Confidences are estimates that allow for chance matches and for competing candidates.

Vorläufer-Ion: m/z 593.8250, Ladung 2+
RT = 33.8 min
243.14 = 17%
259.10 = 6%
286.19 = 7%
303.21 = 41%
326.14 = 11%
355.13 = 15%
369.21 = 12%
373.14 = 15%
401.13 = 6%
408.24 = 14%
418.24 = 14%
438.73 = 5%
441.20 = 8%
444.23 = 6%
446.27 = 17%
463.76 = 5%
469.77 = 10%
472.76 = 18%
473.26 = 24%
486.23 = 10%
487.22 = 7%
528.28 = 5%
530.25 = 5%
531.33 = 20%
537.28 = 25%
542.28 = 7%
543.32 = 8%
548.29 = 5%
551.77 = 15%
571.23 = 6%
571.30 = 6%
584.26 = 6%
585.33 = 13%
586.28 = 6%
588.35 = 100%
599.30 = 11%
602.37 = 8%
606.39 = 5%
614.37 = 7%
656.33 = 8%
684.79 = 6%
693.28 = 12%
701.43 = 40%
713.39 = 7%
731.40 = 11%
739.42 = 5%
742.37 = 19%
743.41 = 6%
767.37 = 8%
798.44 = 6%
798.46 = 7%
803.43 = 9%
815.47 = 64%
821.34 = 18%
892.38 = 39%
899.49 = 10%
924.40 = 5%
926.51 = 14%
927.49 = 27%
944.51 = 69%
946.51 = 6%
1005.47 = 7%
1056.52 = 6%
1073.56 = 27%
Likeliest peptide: LEENLGIDKR
Confidence: 0.99
Molecular formula: C50H87N15O18; Calculated monoisotopic mass: 1185.6354 Da; Explained intensity: 60%; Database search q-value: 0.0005; Source protein: Excitatory amino acid transporter 2 (SLC1A2, P43004); Species: Homo sapiens; Residues the ladder does not order: K9-R10
Assignments: 243.14 is b_2+ | 286.19 is y_2-NH3+ | 303.21 is y_2+ | 355.13 is internal EEN-H2O | 373.14 is internal EEN | 408.24 is y_7++ | 418.24 is y_3+ | 463.76 is y_8-H2O++ | 472.76 is y_8++ | 486.23 is b_4+ | 528.28 is y_9-H2O++ | 531.33 is y_4+ | 537.28 is y_9++ | 588.35 is y_5+ | 599.30 is b_5+ | 656.33 is b_6+ | 701.43 is y_6+ | 798.44 is y_7-NH3+ | 815.47 is y_7+ | 926.51 is y_8-H2O+ | 927.49 is y_8-NH3+ | 944.51 is y_8+ | 1056.52 is y_9-NH3+ | 1073.56 is y_9+

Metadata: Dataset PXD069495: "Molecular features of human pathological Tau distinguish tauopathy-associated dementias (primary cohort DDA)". Sample from Homo sapiens. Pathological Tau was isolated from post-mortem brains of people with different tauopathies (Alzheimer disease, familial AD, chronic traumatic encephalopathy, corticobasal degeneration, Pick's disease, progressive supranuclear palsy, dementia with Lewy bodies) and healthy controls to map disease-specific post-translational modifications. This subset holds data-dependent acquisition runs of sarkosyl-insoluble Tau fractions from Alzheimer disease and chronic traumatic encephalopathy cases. Sample details: material: cerebral cortex; clinical group: chronic traumatic encephalopathy; extract: sarkosyl-insoluble fraction. Proteolysis: trypsin. The measurements were made on timsTOF Pro.